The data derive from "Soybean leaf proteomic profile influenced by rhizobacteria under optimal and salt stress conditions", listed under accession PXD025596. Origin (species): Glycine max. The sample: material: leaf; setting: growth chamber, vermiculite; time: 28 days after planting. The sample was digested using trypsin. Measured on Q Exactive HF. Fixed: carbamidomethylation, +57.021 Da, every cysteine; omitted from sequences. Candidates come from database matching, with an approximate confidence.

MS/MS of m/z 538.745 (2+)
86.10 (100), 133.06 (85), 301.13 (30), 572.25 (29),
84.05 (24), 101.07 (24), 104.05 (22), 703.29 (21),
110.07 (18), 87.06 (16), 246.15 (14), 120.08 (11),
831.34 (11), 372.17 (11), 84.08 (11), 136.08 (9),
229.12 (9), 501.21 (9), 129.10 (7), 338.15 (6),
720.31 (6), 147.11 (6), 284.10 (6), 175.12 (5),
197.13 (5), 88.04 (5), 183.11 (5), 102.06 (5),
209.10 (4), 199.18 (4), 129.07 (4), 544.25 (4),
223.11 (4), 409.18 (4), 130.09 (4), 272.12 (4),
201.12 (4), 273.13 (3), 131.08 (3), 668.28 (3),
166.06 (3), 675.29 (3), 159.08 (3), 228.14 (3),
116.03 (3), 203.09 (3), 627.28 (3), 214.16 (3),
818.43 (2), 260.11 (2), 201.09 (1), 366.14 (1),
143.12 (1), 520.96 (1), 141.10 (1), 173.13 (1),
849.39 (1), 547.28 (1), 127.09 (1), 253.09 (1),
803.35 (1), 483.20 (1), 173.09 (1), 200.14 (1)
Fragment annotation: y1 +N (133.06); y2 +L (246.15); b2 +YH (301.13); b3 +A (372.17); b4 +E (501.21); b5 +A (572.25); b6 +M (703.29); b7 +Q (831.34); y1-NH3 (116.03); y2-H2O (228.14); y2-NH3 (229.12); b4-H2O (483.20); a2 (273.13); a5 (544.25); a6 (675.29); a7 (803.35); int(AE-CO) (173.09); int(AE) (201.09); int(AM) (203.09); int(HA) (209.10); int(MQ) (260.11); int(AEA) (272.12); int(HAE) (338.15); int(HAEA) (409.18); imm(E-H2O) (84.05); imm(L/I) (86.10); imm(N) (87.06); imm(Q) (101.07); imm(E) (102.06); imm(M) (104.05); imm(H) (110.07); imm(Y) (136.08)
Rank 1: YHAEAMQLN (confidence 99%)
Formula: C46H69N13O15S; Calculated monoisotopic mass: 1075.4757 Da; Share of listed intensity explained: 80%; Bonds covered: 7 of 8; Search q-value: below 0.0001; Precursor neutral mass: 1075.475 Da; Order not shown by the fragments: Y1-H2